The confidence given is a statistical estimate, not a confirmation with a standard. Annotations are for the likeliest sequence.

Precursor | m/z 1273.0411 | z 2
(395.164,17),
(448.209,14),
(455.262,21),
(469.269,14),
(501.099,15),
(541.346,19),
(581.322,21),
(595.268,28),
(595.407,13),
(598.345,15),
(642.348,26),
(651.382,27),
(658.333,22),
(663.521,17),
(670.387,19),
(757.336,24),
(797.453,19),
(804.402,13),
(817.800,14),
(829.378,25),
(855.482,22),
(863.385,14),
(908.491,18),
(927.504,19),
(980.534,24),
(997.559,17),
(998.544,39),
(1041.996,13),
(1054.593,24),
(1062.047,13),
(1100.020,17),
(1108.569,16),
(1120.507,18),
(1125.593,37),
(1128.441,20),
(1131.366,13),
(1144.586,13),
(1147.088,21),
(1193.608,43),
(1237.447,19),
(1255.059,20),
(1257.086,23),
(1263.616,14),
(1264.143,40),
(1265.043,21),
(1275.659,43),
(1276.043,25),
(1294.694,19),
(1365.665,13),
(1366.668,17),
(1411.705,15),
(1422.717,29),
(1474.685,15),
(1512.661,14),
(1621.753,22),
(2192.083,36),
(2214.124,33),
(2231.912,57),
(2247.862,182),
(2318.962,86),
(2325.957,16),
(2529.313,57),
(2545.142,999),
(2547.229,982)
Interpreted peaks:
ion	m/z
y4	448.21
y5	595.27
y7	829.38
y19	2247.86
y20	2318.96
b7	804.40
Leading candidate: LLAPDM(ox)FTESDDM(ox)FAAYFDSAR, 60%
Neutral mass: 2544.068 Da

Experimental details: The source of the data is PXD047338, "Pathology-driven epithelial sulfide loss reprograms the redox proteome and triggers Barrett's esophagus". Species of origin: Homo sapiens. Recorded for this sample: material: esophageal biopsy. Protein digestion was performed with trypsin. The mass spectrometer used for acquisition was timsTOF Pro 2.